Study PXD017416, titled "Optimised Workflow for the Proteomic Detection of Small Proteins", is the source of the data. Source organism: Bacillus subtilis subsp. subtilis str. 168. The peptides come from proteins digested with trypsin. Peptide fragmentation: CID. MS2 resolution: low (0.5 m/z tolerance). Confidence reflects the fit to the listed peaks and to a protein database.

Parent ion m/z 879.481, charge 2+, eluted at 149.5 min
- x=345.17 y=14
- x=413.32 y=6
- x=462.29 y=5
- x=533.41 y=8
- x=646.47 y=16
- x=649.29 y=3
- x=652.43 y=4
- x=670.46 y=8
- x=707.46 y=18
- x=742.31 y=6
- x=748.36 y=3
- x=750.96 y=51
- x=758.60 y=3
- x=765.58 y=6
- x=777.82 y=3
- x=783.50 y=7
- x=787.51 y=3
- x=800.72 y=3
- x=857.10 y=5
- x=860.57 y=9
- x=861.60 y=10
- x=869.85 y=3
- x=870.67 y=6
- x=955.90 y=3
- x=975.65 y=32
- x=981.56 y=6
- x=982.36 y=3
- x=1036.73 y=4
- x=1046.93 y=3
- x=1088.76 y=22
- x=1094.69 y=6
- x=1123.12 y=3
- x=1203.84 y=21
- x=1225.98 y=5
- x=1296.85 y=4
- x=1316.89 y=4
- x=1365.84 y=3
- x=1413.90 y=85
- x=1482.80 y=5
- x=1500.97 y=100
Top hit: [Carbamidomethyl]-TVSPLDIDTIIASVEK - possible, 60%
Neutral mass: 1756.947 Da
Peak assignments: y(14) = 1500.97, y(13) = 1413.90, y(14)++ = 750.96, y(9) = 975.65, y(10) = 1088.76, y(11) = 1203.84, y(13)++ = 707.46, y(6) = 646.47, b(3) = 345.17, y(8) = 860.57, y(5) = 533.41, b(6) = 670.46, b(7) = 783.50, b(7)-H2O = 765.58, b(10)-H2O = 1094.69, b(9)-H2O = 981.56, y(4) = 462.29, b(11) = 1225.98, b(12) = 1296.85, y(12) = 1316.89, b(6)-H2O = 652.43, y(15)++ = 800.72, b(13)-H2O = 1365.84, b(9)-H2O isotope = 982.36